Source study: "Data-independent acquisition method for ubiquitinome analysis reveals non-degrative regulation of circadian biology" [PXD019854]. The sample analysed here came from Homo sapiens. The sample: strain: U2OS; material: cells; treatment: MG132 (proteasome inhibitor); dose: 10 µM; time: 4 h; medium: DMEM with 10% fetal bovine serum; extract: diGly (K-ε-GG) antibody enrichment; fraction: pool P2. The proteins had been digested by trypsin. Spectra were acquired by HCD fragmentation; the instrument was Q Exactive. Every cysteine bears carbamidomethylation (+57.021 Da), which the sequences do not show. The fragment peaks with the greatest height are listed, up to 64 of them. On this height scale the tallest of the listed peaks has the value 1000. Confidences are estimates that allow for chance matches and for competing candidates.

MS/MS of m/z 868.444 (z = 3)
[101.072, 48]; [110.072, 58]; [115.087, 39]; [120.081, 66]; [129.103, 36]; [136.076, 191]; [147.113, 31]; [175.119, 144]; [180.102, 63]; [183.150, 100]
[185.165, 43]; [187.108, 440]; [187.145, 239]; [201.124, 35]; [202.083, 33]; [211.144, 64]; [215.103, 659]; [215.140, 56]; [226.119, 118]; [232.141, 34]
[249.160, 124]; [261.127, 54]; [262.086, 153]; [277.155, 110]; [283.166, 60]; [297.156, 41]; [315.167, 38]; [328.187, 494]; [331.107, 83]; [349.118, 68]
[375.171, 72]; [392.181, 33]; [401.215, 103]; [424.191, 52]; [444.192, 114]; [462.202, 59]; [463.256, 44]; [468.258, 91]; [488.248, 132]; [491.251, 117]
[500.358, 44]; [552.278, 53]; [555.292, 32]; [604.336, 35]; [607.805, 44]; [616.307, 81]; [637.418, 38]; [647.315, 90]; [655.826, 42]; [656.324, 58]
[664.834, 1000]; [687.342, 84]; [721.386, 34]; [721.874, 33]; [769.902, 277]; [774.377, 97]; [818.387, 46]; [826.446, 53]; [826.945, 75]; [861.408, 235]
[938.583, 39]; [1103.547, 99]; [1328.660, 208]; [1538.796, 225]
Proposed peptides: {"DVLYLM[+15.9949]NSIPLPQK[+114.0429]SSAQSPER": "99%"}
Molecular formula: C112H183N31O38S
Theoretical neutral mass: 2602.3061 Da
Share of listed intensity explained: 84%
Cleavages seen: 15 of 21
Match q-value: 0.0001
Protein's organism: Homo sapiens
Neutral mass: 2602.310 Da
Order taken from the database: D1-V2, M6-S8, P10-L11, P12-Q13, P20-E21
Fragment matches:
664.834	y11^2
215.103	b2
328.187	b3
187.108	a2
769.902	y13^2
861.408	y8
1538.796	y13
1328.660	y11
136.076	imm. Y
262.086	internal-M[+15.9949]N
175.119	y1
488.248	y4
249.160	internal-LY-CO
226.119	internal-PQ
491.251	b4
277.155	internal-LY
401.215	y3
183.150	internal-IP-CO
1103.547	y9
774.377	y7
468.258	internal-PQK[+114.0429]
687.342	y6
331.107	internal-M[+15.9949]NS-H2O
616.307	y5
826.945	y14^2 isotope
375.171	internal-LM[+15.9949]N
349.118	internal-M[+15.9949]NS
211.144	internal-IP
462.202	internal-LM[+15.9949]NS
656.324	y11-NH3^2
261.127	internal-LM[+15.9949]
826.446	y14^2
552.278	y9^2
424.191	internal-YLM[+15.9949]
101.072	imm. Q
463.256	a4
655.826	y11-H2O^2
297.156	internal-NSI-H2O
315.167	internal-NSI
604.336	b5
201.124	internal-SI
202.083	internal-NS
555.292	internal-PQK[+114.0429]S